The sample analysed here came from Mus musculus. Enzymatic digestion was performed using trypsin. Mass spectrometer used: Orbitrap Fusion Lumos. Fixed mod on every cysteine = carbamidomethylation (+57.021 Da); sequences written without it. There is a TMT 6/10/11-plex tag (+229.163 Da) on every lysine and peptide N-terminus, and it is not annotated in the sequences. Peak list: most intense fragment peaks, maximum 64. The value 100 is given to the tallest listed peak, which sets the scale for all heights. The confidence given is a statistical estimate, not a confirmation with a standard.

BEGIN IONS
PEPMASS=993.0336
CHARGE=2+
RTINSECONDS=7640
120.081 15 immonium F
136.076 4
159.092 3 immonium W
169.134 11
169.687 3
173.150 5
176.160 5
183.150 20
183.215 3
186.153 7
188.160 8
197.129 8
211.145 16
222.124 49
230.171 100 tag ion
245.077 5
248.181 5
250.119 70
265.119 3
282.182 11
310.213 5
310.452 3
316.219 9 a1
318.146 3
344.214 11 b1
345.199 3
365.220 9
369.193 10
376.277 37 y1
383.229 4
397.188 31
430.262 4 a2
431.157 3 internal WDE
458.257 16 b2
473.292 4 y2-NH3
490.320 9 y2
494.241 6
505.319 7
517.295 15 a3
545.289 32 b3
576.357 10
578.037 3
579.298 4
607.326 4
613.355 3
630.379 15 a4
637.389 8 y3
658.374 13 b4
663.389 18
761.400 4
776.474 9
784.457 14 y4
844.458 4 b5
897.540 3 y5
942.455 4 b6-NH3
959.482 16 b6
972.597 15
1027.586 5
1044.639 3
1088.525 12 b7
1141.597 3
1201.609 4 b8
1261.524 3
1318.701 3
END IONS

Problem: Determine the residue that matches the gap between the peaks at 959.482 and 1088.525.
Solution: Here the gap is 129.043, a match for glutamate (E) with its residue mass of 129.043.

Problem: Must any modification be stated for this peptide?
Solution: None to report.

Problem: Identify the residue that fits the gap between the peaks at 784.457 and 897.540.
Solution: Gap 113.083: leucine or isoleucine (L/I), residue mass 113.084.

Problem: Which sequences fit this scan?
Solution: NNSIWDELFFNK
How sure: confident

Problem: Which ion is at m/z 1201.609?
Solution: You are looking at b8 at m/z 1201.609, which corresponds to the first 8 residues (NNSIWDEL), charge 1+.

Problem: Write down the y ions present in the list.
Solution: y1, y2, y3, y4 and y5.

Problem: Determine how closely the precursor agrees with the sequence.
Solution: Referenced to the computed m/z of 993.0303, the error is +3.3 ppm.

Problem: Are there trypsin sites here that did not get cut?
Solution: No missed cleavages.